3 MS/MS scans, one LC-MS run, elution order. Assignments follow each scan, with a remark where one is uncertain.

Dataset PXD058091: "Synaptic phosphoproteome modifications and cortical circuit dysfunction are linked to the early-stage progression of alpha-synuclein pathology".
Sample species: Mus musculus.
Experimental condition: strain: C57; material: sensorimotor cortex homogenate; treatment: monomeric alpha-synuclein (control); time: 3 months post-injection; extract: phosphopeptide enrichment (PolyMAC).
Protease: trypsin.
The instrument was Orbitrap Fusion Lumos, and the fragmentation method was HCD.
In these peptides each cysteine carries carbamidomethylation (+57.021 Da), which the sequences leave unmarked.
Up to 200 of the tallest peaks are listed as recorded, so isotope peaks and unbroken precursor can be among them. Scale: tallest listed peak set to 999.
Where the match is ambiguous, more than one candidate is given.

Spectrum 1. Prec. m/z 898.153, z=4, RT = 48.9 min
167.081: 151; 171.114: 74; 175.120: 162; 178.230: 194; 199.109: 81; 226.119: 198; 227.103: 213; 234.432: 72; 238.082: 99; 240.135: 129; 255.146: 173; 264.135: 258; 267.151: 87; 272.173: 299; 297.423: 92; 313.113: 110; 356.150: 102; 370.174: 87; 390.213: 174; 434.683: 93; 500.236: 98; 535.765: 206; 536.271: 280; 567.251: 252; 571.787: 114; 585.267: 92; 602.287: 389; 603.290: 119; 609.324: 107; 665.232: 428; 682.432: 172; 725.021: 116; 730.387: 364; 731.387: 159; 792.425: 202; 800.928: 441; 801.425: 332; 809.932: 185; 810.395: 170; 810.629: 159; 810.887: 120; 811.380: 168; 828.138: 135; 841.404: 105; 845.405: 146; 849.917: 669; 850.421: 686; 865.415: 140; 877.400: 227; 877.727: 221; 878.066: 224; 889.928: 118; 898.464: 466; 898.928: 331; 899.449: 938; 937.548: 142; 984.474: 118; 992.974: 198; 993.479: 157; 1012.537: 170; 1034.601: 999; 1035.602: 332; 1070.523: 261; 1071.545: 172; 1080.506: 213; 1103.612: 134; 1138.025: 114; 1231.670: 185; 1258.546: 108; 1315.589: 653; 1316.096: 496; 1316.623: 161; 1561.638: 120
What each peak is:
ion	m/z
y(1)	175.12
y(3)	390.21
y(5)	602.29
y(6)	730.39
y(7)	845.41
y(9)	1070.52
y(9)(2+)	535.77
y(17)(2+)	992.97
b(4)	370.17
y(5)-NH3	585.27
y(17)-NH3(2+)	984.47
y(5) iso1	603.29
y(6) iso1	731.39
y(17)(2+) iso1	993.48
Top candidate: GQSPPES[+79.9663]VVPEESSDVREGCLEAPQDKPDQSR - possible; or GQS[+79.9663]PPESVVPEESSDVREGCLEAPQDKPDQSR - unlikely; or GQSPPESVVPEES[+79.9663]SDVREGCLEAPQDKPDQSR - unlikely; or GQSPPESVVPEESS[+79.9663]DVREGCLEAPQDKPDQSR - unlikely
The fragments leave the site open.

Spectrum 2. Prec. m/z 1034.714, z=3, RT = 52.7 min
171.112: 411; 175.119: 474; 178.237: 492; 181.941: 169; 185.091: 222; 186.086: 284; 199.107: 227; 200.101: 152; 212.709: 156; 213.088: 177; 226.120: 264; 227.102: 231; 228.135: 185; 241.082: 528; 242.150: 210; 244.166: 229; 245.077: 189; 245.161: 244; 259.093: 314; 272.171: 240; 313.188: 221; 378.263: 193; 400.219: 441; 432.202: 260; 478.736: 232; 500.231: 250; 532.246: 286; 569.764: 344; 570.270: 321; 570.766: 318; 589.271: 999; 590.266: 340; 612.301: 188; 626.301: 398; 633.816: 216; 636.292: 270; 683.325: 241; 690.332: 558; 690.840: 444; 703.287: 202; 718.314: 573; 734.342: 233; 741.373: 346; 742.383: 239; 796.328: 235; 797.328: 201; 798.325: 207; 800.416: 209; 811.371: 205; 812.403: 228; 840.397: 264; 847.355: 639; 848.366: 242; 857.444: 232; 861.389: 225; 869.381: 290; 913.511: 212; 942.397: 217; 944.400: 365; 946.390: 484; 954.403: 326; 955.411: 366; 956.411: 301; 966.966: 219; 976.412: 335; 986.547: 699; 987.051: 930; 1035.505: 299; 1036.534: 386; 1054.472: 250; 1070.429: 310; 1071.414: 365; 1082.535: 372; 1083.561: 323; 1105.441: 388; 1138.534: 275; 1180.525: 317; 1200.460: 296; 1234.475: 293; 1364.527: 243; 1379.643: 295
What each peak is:
ion	m/z
y(1)	175.12
y(2)	272.17
y(3)	432.20
y(5)	636.29
y(6)	796.33
y(8)	954.40
b(6)	703.29
b(9)	944.40
y(6) iso1	797.33
y(6) iso2	798.33
y(8) iso1	955.41
y(8) iso2	956.41
Top candidate: DGDRVCGPSS[+79.9663]SFGEEDEEDSACGFCPR - possible; or DGDRVCGPSSS[+79.9663]FGEEDEEDSACGFCPR - unlikely; or DGDRVCGPS[+79.9663]SSFGEEDEEDSACGFCPR - unlikely
The fragments leave the site open.

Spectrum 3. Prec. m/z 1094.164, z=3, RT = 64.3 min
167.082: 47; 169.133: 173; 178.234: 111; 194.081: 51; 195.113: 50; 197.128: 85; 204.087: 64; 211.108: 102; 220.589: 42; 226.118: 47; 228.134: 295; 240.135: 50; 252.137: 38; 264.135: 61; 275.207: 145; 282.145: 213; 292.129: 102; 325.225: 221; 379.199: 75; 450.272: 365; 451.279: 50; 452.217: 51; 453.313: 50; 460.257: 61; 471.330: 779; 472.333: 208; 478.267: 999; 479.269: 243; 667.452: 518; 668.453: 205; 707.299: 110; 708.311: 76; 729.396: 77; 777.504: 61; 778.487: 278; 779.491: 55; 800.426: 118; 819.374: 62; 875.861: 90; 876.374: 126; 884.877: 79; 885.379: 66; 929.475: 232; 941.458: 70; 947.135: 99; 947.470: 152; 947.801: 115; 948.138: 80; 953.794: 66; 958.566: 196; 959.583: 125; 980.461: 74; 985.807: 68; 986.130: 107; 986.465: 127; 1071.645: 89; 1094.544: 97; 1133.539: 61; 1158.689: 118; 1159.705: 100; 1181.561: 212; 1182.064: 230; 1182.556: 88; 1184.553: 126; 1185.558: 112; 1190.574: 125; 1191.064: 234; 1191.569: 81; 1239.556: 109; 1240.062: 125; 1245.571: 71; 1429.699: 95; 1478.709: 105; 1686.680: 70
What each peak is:
ion	m/z
y(2)	275.21
y(4)	471.33
y(6)	667.45
y(8)	958.57
y(9)	1071.65
y(10)	1158.69
b(2)	228.13
b(15)	1429.70
y(7)-NH3	778.49
y(23)-H3PO4(2+)	1239.56
b(2)-NH3	211.11
internal PGA	226.12
internal PPS-H2O	264.14
internal PPS	282.15
internal PVK	325.23
internal PPSP	379.20
internal PPGAE	452.22
internal PPSPV	478.27
y(4) iso1	472.33
internal PPSPV iso1	479.27
y(6) iso1	668.45
y(7)-NH3 iso1	779.49
y(23)-H3PO4(2+) iso1	1240.06
Top candidate: VQPPSPVPPGAEASDS[+79.9663]S[+79.9663]DDESLYQPVPVKK - unlikely; or VQPPSPVPPGAEAS[+79.9663]DSS[+79.9663]DDESLYQPVPVKK - unlikely; or VQPPSPVPPGAEAS[+79.9663]DS[+79.9663]SDDESLYQPVPVKK - unlikely; or VQPPS[+79.9663]PVPPGAEASDSS[+79.9663]DDESLYQPVPVKK - unlikely
The fragments leave the site open.